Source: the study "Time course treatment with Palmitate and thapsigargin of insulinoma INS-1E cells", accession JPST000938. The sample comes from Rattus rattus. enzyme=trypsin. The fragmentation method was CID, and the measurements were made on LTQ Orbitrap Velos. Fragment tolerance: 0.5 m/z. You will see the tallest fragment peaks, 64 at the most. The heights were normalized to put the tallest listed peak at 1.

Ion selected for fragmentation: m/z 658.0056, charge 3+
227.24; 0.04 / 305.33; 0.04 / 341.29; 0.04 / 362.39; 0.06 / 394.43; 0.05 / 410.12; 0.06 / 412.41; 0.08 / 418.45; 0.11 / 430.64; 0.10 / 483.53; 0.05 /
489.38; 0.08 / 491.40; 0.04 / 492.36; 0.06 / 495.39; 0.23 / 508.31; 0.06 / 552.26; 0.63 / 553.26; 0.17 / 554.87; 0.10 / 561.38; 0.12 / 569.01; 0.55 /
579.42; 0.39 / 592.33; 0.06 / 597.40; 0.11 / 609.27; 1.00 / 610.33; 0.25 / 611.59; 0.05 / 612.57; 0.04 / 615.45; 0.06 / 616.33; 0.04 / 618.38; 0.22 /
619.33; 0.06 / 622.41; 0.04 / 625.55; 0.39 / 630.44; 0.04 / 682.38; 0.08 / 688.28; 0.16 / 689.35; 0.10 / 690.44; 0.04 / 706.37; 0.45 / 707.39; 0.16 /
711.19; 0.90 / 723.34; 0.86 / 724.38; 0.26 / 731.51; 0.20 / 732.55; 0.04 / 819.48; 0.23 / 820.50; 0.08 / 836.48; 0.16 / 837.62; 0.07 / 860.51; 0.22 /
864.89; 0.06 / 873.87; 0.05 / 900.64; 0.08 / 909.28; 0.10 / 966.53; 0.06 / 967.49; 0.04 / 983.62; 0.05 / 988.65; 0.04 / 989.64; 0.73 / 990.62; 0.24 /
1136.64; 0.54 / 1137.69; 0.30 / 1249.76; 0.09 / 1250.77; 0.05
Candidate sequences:
* (+304.21)-LAELEEFINGPNNAH (confidence 0.99)
Monoisotopic mass: 1971.0005 Da; Matched intensity: 75%; Bond coverage: 12 of 14; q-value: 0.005; Precursor neutral mass: 1970.995 Da; Order taken from the database: L1-A2, P11-N12
Identified fragments: 227.24 is y2, 305.33 is y6++, 341.29 is y3, 362.39 is y7++, 418.45 is b1 or y8++, 489.38 is b2, 492.36 is y9++, 495.39 is b6++, 552.26 is y5, 553.26 is y5 M+1, 569.01 is b7++, 592.33 is y6-NH3, 609.27 is y6, 610.33 is y6 M+1, 618.38 is b3, 619.33 is b3 M+1, 625.55 is b8++, 682.38 is b9++, 711.19 is b10++, 723.34 is y7, 724.38 is y7 M+1, 731.51 is b4, 732.55 is b4 M+1, 836.48 is y8, 837.62 is y8 M+1, 860.51 is b5, 909.28 is b14++, 983.62 is y9, 989.64 is b6, 990.62 is b6 M+1, 1136.64 is b7, 1137.69 is b7 M+1, 1249.76 is b8, 1250.77 is b8 M+1